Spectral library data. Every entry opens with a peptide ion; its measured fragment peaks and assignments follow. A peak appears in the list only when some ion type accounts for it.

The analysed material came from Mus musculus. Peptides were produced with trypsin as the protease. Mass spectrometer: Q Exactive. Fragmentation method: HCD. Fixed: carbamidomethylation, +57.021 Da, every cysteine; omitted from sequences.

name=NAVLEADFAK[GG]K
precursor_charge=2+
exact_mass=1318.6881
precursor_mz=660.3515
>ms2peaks
120.081 (6) (imm F)
147.113 (4) (y1)
158.092 (54) (a2)
186.087 (84) (b2)
215.139 (4) (LE-CO internal)
243.132 (12) (LE internal)
257.160 (12) (a3)
267.145 (6) (b3-H2O)
268.129 (14) (b3-NH3)
285.156 (100) (b3)
389.251 (30) (y2)
398.238 (4) (b4)
460.286 (19) (y3)
607.357 (24) (y4)
722.382 (21) (y5)
793.416 (37) (y6)
904.448 (7) (y7-H2O)
922.462 (54) (y7)
1035.544 (89) (y8)
Est. probability: 90%
Other possibilities: NAVLEADFAKK[GG] (5%)

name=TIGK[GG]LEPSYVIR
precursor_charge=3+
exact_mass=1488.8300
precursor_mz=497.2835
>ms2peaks
136.075 (16) (imm Y)
143.117 (9) (IG-CO internal)
157.097 (5) (PS-CO internal)
167.081 (2) (PS-H2O internal)
171.113 (3) (IG internal)
175.118 (13) (y1)
185.091 (3) (PS internal)
187.143 (100) (a2)
197.128 (1) (b2-H2O)
215.138 (14) (b2)
288.201 (10) (y2)
300.164 (8) (GK[GG] internal)
348.156 (2) (PSY internal)
356.228 (5) (K[GG]L internal)
367.713 (23) (y6++)
387.270 (11) (y3)
485.273 (2) (K[GG]LE internal)
514.294 (2) (b4)
542.291 (11) (GK[GG]LE internal)
550.334 (14) (y4)
637.365 (24) (y5)
716.408 (5) (y6-H2O)
734.417 (58) (y6)
756.425 (2) (b6)
845.452 (3) (y7-H2O)
863.461 (13) (y7)
958.534 (5) (y8-H2O)
959.523 (2) (y8-NH3)
976.546 (16) (y8)
Est. probability: 99%

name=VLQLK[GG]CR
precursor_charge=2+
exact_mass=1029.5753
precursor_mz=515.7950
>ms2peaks
72.081 (59) (imm V)
84.045 (17) (imm Q-NH3)
86.097 (72) (imm L/I)
101.071 (47) (imm Q)
175.119 (11) (y1)
185.165 (97) (a2)
213.159 (32) (b2)
242.149 (16) (LQ internal)
335.148 (22) (y2)
341.218 (21) (b3)
401.206 (28) (y5-NH3++)
409.722 (2) (y5++)
466.260 (11) (y6++)
577.287 (38) (y3)
690.370 (73) (y4)
801.401 (19) (y5-NH3)
818.428 (100) (y5)
931.510 (11) (y6)
Est. probability: 99%

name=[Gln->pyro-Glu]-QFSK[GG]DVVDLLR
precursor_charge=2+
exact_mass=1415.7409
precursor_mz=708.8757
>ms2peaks
120.081 (50) (imm F)
175.119 (53) (y1)
401.284 (17) (y3)
516.311 (52) (y4)
615.385 (51) (y5)
714.449 (27) (y6)
829.475 (100) (y7)
Est. probability: 99%

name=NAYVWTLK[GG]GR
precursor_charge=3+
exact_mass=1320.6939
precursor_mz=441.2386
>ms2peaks
136.075 (100) (imm Y)
158.092 (81) (a2)
159.091 (68) (imm W)
169.060 (7) (b2-NH3)
175.118 (11) (y1)
186.087 (35) (b2)
187.143 (11) (TL-CO internal)
207.112 (12) (AY-CO internal)
215.115 (3) (y2-NH3)
215.138 (18) (TL internal)
232.139 (49) (y2)
235.107 (15) (AY internal)
235.143 (45) (YV-CO internal)
258.159 (8) (VW-CO internal)
260.137 (3) (WT-CO internal)
263.138 (10) (YV internal)
270.123 (3) (WT-H2O internal)
286.155 (11) (VW internal)
288.132 (8) (WT internal)
294.183 (12) (y4++)
321.155 (3) (a3)
332.122 (2) (b3-NH3)
335.702 (7) (y5-H2O++)
344.708 (3) (y5++)
349.149 (39) (b3)
428.742 (3) (y6-H2O++)
429.235 (10) (y6-NH3++)
437.749 (13) (y6++)
448.216 (11) (b4)
457.250 (3) (y3-NH3)
474.277 (81) (y3)
478.273 (3) (y7-H2O++)
587.362 (65) (y4)
617.275 (3) (b5-NH3)
634.298 (3) (b5)
670.393 (3) (y5-H2O)
688.408 (83) (y5)
735.338 (3) (b6)
856.468 (9) (y6-H2O)
857.457 (3) (y6-NH3)
874.487 (57) (y6)
Est. probability: 99%